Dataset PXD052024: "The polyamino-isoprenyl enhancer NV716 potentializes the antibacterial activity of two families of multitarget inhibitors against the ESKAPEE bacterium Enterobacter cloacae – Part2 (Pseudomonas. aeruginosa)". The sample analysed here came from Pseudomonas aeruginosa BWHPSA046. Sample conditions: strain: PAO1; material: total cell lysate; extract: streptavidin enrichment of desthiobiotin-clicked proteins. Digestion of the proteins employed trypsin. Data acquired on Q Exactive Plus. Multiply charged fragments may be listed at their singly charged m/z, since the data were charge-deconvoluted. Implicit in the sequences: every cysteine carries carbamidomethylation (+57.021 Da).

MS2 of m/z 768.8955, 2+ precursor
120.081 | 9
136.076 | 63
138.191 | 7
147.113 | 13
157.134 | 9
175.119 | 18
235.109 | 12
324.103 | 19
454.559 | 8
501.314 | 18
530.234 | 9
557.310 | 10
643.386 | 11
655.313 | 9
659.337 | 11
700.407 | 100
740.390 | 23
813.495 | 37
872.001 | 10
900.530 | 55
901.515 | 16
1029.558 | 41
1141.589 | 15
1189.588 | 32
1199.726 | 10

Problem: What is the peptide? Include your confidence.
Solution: LAYCESLGAAGGVLR (confidence 0.99)

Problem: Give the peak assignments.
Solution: 136.076 (Y immonium), 157.134 (a2), 175.119 (y1), 235.109 (int. AY), 324.103 (int. YC), 501.314 (y5), 643.386 (y7), 700.407 (y8), 813.495 (y9), 900.530 (y10), 1029.558 (y11), 1189.588 (y12)

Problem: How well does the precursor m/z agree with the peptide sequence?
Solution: We calculate m/z 768.8956, so the error is -0.1 ppm.

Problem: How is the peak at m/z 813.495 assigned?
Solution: m/z 813.495 is due to y9, that is, the last 9 residues (LGAAGGVLR), charge 1+.